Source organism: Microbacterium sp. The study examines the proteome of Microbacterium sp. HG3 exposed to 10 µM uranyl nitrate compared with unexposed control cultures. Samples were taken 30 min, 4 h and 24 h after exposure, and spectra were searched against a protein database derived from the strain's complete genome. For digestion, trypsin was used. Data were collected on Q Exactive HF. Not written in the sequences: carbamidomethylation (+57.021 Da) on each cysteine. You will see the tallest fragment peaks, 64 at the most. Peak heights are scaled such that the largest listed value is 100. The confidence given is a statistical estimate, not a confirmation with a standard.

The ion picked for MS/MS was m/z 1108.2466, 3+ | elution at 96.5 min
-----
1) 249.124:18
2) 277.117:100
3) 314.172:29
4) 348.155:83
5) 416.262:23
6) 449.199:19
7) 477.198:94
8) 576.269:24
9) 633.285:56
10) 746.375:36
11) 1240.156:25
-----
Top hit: FEAEIVGVPVGSGEVLVDEGPRPETTLEGLAR 0.60
Neutral mass: 3321.718 Da
Peak assignments:
-----
1) 249.124:18 = a_2
2) 277.117:100 = b_2
3) 314.172:29 = internal AEI
4) 348.155:83 = b_3
5) 416.262:23 = y_4
6) 449.199:19 = ?
7) 477.198:94 = b_4
8) 576.269:24 = ?
9) 633.285:56 = ?
10) 746.375:36 = b_7
11) 1240.156:25 = ?
-----